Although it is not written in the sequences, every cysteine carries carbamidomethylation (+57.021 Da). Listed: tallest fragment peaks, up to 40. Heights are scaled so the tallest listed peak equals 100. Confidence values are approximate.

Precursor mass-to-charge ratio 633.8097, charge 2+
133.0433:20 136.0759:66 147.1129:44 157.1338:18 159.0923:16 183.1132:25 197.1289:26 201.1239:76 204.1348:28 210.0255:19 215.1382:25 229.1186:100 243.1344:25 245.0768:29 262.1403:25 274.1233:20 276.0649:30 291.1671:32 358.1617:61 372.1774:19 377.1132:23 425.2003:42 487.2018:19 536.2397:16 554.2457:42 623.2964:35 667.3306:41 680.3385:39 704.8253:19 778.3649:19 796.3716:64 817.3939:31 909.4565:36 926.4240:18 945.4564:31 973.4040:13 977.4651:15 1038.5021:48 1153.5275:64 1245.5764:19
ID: IDEIEIEYDK [0.99]
Mods: none
Elemental formula: C56H87N11O22
Explained intensity: 64%
Bond coverage: 9 of 9
Observed mass: 1265.605 Da
Order taken from the database: none
Identified fragments:
mz,ion
229.12,b2
201.12,a2
136.08,imm Y
796.37,y6
1153.53,y9
358.16,b3
1038.50,y8
147.11,y1
554.25,y4
425.20,y3
667.33,y5
909.46,y7
245.08,internal DE
243.13,internal EI
215.14,internal EI-CO
262.14,y2
778.36,y6-H2O
372.18,internal EIE
487.20,internal DEIE
536.24,y4-H2O

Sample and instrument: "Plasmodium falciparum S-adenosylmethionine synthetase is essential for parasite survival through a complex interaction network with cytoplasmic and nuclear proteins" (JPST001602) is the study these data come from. Conditions of this sample: organism: Plasmodium falciparum; strain: NF54; extract: streptavidin pull-down of biotinylated proteins; method: nanoLC-MS/MS Orbitrap Exploris 480 DDA positive mode. Digestion of the proteins employed trypsin. The fragmentation method was HCD.